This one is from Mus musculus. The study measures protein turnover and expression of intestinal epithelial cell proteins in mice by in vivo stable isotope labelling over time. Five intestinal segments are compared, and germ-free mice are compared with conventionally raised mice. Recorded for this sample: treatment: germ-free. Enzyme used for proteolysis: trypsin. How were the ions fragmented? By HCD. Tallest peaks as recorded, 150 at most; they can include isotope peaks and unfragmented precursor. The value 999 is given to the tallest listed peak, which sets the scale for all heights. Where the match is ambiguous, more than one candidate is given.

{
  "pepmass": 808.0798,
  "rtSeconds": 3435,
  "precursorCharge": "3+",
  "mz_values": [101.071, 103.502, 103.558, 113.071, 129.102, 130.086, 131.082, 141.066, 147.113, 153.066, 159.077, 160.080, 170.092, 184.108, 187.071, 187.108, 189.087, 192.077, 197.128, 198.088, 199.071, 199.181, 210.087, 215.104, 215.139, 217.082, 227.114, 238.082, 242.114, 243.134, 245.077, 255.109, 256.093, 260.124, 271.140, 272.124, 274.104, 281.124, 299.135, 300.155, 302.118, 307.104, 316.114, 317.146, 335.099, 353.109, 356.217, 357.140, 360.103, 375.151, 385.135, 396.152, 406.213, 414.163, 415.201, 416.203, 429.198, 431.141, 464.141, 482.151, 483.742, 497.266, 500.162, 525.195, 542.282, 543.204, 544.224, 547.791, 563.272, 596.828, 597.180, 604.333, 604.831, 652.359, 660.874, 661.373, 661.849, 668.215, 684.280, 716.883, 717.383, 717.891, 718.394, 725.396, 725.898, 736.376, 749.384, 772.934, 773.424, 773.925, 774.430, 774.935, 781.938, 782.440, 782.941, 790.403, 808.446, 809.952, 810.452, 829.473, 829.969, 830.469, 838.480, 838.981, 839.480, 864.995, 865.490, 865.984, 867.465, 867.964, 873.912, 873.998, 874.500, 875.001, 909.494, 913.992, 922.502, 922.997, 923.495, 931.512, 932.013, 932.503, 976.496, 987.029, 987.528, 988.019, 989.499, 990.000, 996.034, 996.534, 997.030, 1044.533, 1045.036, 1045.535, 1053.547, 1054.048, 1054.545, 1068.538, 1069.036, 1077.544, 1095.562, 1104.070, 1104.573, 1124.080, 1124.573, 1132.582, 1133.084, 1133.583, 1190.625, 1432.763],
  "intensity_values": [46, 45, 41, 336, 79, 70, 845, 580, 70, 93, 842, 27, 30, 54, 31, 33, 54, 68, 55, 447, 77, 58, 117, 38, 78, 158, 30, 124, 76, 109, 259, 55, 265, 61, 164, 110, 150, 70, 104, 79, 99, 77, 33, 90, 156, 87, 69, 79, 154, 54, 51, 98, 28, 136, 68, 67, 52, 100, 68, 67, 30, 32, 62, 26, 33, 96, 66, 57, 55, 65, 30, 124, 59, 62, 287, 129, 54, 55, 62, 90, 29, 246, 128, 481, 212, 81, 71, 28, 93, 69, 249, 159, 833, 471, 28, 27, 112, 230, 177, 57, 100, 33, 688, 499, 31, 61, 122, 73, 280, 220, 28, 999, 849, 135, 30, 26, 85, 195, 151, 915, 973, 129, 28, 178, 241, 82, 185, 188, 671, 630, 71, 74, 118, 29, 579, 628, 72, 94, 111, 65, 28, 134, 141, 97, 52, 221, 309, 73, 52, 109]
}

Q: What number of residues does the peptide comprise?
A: Number of residues: 22.

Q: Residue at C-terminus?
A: Lysine, K.

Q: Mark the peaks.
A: 147.113 is y1 | 406.213 is y3 | 736.376 is y6 | 497.266 is y8++ | 547.791 is y9++ | 604.333 is y10++ | 660.874 is y11++ | 725.396 is y12++ | 781.938 is y13++ | 838.480 is y14++ | 873.998 is y15++ | 931.512 is y16++ | 996.034 is y17++ | 1053.547 is y18++ | 1104.070 is y19++ | 1132.582 is y20++ | 159.077 is b2 | 317.146 is b4 | 129.102 is y1-H2O | 130.086 is y1-NH3 | 976.496 is y8-NH3 | 1077.544 is y9-NH3 | 1190.625 is y10-NH3 | 652.359 is y11-NH3++ | 1432.763 is y12-NH3 | 716.883 is y12-NH3++ | 772.934 is y13-H2O++ | 773.424 is y13-NH3++ | 829.473 is y14-H2O++ | 829.969 is y14-NH3++ | 864.995 is y15-H2O++ | 865.490 is y15-NH3++ | 922.502 is y16-H2O++ | 922.997 is y16-NH3++ | 987.029 is y17-H2O++ | 987.528 is y17-NH3++ | 1044.533 is y18-H2O++ | 1045.036 is y18-NH3++ | 1095.562 is y19-NH3++ | 141.066 is b2-H2O | 198.088 is b3-H2O | 299.135 is b4-H2O | 414.163 is b5-H2O | 543.204 is b6-H2O | 131.082 is a2 | 187.071 is DA internal | 189.087 is TD-CO internal | 197.128 is LT-H2O internal | 199.071 is TD-H2O internal | 215.139 is LT internal | 217.082 is TD internal | 242.114 is TGT-H2O internal | 243.134 is IE internal | 245.077 is DE internal | 256.093 is GTD-H2O internal | 260.124 is TGT internal | 274.104 is GTD internal | 300.155 is DAL internal | 316.114 is EDA internal | 356.217 is LIE internal | 360.103 is DED internal | 375.151 is TGTD internal | 429.198 is EDAL internal | 431.141 is DEDA internal | 101.071 is immonium Q | 160.080 is b2 iso1 | 604.831 is y10++ iso1 | 661.373 is y11++ iso1 | 717.383 is y12-NH3++ iso1 | 725.898 is y12++ iso1 | 773.925 is y13-NH3++ iso1 | 782.440 is y13++ iso1 | 782.941 is y13++ iso2 | 830.469 is y14-NH3++ iso1 | 838.981 is y14++ iso1 | 839.480 is y14++ iso2 | 865.984 is y15-NH3++ iso1 | 874.500 is y15++ iso1 | 875.001 is y15++ iso2 | 923.495 is y16-NH3++ iso1 | 932.013 is y16++ iso1 | 996.534 is y17++ iso1 | 997.030 is y17++ iso2 | 1045.535 is y18-NH3++ iso1 | 1054.048 is y18++ iso1 | 1054.545 is y18++ iso2 | 1104.573 is y19++ iso1 | 1133.084 is y20++ iso1 | 1133.583 is y20++ iso2

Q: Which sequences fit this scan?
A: GTGTDEDALIEILTTRSSRQMK
How sure: 0.99

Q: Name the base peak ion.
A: The m/z 873.998 peak is y15++, meaning the last 15 residues (ALIEILTTRSSRQMK), charge 2+.